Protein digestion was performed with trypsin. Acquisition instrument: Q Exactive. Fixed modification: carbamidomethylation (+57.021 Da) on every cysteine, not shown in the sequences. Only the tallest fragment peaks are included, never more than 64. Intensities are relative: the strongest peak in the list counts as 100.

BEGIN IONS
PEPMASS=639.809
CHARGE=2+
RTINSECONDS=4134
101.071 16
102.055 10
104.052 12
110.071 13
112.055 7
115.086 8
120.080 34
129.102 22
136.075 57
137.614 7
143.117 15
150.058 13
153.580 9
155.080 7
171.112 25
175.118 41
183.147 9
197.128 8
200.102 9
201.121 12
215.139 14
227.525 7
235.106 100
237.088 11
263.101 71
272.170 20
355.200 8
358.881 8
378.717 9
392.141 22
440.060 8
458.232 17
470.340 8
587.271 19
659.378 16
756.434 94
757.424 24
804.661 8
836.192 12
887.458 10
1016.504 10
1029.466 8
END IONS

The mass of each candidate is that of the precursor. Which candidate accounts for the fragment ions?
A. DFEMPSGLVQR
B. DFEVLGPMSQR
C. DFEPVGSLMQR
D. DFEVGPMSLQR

Selected: A, DFEMPSGLVQR. Matching b and y ions: 7 for A, 4 for B, 4 for C and 4 for D.

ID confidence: 0.99
Ion assignments:
immonium Q	101.071
immonium E	102.055
immonium M	104.052
immonium F	120.080
internal GL-CO	143.117
internal GL	171.112
y1	175.118
a2	235.106
b2	263.101
y7++	378.717
b3	392.141
y6	659.378
y7	756.434
y8	887.458
y9	1016.504